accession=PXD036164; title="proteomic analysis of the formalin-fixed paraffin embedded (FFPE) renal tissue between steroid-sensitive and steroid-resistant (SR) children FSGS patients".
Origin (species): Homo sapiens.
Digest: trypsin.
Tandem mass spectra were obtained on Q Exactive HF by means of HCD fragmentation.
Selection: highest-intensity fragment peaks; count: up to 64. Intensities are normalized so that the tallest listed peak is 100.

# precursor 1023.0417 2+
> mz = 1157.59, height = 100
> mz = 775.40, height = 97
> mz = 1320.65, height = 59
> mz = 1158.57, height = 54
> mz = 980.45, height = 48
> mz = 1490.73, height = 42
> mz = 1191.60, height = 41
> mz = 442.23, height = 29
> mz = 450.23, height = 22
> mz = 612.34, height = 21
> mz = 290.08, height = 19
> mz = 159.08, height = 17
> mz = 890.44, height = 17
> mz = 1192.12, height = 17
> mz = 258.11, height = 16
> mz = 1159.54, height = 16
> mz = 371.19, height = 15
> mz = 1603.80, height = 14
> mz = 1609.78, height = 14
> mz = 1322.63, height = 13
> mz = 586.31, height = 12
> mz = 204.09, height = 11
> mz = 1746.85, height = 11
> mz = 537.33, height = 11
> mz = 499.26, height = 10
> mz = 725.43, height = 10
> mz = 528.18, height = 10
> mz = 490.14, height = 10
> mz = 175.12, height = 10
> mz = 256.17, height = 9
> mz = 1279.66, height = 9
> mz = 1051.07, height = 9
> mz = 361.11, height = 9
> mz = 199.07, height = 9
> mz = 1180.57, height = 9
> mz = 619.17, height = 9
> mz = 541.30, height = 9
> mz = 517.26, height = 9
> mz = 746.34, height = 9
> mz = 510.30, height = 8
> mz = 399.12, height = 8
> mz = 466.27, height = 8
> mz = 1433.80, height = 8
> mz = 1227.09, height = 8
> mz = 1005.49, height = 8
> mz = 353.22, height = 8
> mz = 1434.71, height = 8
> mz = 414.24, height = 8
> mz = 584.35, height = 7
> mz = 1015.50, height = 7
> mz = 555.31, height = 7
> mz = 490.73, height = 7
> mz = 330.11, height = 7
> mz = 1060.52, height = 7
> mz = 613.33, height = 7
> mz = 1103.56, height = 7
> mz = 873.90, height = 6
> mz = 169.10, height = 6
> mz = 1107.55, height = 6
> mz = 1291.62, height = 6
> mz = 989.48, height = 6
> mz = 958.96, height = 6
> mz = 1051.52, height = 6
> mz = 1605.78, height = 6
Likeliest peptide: (cam)-AIAELGIYPAVDPLDSTSR - 0.50; else AIAE(cam)LGIYPAVDPLDSTSR - 0.35
Protein's organism: Homo sapiens
Peaks accounted for (best match):
* 169.10 = int. PA
* 175.12 = y1
* 414.24 = a4
* 442.23 = b4
* 450.23 = y4
* 555.31 = b5
* 584.35 = a6
* 612.34 = b6
* 725.43 = b7
* 775.40 = y7
* 890.44 = y8
* 989.48 = y9
* 1060.52 = y10
* 1157.59 = y11
* 1320.65 = y12
* 1490.73 = y14